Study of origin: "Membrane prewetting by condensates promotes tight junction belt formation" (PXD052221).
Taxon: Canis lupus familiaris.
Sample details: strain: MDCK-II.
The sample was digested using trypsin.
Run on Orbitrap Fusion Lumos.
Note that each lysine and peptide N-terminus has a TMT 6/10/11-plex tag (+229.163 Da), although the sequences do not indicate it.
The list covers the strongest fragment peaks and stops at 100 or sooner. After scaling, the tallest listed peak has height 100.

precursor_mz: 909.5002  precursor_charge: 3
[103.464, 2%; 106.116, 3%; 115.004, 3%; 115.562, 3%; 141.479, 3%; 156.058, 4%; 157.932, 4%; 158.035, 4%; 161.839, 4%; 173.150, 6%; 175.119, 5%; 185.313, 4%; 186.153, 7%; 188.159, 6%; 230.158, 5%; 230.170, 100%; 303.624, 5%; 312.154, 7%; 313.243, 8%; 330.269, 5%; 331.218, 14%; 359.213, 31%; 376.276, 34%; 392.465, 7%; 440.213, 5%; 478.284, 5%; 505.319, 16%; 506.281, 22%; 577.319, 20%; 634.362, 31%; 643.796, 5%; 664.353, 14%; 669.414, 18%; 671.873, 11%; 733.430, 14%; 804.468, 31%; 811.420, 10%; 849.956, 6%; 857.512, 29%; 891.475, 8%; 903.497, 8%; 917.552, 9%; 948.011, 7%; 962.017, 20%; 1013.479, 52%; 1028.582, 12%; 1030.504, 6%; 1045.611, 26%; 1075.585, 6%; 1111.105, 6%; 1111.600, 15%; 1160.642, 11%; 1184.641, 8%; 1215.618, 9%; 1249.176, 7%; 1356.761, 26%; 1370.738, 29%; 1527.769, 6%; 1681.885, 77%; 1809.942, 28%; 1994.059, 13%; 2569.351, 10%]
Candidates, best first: {"EFASFSDKPVDQIAVEEK": "near certain"}
Modified residues: only the fixed ones | Monoisotopic mass: 2725.4783 Da | Share of listed intensity explained: 82% | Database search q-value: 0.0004 | Species: Canis lupus | Order not fixed by the main ion series: S6-D7, P9-V10
Explained peaks:
230.170: tag ion
1681.885: b11
1013.479: b7
376.276: y1
804.468: y5
359.213: b1
634.362: y3
857.512: y11²⁺
1370.738: b8
1809.942: b12
1356.761: y10
1045.611: y7
506.281: b2
962.017: b13²⁺
577.319: b3
669.414: int(DKPV)
505.319: y2
1111.600: b16²⁺
331.218: a1
733.430: y4
664.353: b4
1994.059: b14
1028.582: y7-NH3
1160.642: y8
811.420: b5
917.552: y6
903.497: precursor-H2O³⁺
1184.641: y17²⁺
312.154: int(PVD)
1075.585: y15²⁺
1111.105: y16²⁺
440.213: int(PVDQ)
478.284: a2